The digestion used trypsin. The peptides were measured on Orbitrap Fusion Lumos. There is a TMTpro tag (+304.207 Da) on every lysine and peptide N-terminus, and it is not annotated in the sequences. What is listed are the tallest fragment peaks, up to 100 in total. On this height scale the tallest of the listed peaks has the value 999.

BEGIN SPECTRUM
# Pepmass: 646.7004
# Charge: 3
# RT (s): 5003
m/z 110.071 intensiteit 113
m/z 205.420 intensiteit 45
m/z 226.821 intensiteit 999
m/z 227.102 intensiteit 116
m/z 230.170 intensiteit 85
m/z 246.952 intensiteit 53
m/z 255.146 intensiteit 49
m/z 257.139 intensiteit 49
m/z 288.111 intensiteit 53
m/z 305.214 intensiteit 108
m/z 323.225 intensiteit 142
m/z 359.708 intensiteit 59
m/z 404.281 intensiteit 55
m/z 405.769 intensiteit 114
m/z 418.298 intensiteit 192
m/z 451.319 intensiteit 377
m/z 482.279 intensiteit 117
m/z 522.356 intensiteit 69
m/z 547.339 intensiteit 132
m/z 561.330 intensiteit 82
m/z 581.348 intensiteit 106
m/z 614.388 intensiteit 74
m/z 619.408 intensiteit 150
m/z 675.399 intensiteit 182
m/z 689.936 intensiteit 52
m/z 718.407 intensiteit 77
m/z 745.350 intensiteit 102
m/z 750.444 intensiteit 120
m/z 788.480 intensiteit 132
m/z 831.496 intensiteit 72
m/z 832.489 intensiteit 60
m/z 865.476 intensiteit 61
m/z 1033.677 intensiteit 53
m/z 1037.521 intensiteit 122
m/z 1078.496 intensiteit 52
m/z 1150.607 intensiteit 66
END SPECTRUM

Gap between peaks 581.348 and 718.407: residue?
Spacing 137.059 -> histidine (H), residue mass 137.059.

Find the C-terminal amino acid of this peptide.
Residue: arginine (R).

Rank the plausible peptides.
LEQLIGDFHVGHIR (confidence 99%)

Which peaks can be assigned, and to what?
  482.279 y4
  581.348 y5
  718.407 y6
  359.708 y6++
  865.476 y7
  1037.521 y9
  1150.607 y10
  418.298 b1
  547.339 b2
  675.399 b3
  788.480 b4
  110.071 imm. H
  305.214 cleaved tag